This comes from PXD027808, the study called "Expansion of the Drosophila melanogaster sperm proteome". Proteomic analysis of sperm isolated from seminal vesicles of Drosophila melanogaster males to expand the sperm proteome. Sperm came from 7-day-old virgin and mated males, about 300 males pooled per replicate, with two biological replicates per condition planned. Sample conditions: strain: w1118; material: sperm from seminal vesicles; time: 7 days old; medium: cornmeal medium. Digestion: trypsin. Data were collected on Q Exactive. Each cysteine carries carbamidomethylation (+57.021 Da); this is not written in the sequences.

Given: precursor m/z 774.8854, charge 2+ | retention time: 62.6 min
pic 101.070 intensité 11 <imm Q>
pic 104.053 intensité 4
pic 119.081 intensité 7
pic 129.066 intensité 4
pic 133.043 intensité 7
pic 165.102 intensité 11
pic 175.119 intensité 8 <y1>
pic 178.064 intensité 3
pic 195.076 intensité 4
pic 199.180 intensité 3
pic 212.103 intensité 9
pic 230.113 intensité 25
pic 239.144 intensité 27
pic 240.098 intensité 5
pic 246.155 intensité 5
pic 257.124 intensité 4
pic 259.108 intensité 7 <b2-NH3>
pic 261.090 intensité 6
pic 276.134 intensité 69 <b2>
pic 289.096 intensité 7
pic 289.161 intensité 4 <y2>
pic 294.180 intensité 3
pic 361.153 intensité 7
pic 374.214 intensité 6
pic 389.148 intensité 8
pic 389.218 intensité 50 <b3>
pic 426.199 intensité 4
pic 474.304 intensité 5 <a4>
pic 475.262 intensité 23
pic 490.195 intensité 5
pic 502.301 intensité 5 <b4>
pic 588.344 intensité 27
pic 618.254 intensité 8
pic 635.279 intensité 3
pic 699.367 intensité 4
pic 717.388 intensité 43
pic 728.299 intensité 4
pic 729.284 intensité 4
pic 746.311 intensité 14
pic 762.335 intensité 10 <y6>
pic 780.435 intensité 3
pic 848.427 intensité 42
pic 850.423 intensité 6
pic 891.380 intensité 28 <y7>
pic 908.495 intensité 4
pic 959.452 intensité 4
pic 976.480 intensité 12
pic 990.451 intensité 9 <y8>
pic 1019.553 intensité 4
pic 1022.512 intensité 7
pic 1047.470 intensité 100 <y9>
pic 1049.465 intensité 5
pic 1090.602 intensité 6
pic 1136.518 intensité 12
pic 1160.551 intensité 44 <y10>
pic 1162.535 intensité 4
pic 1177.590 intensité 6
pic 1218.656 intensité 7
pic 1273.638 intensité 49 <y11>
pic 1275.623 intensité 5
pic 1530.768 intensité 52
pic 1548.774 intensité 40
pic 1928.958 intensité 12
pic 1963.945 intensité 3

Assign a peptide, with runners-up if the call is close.
FQLIGVENTEENR [99%]
Likely interfering peptide: TQMEQQPNVDVRPQLAQCQMELTQAR, charge 4, m/z 775.62; its peaks: 230.11 is b2 | 246.16 is y2 | 361.15 is b3 | 374.21 is y3 | 475.26 is y4 | 490.20 is b4 | 588.34 is y5 | 618.25 is b5 | 717.39 is y6 | 746.31 is b6 | 848.43 is y7 | 1136.52 is y9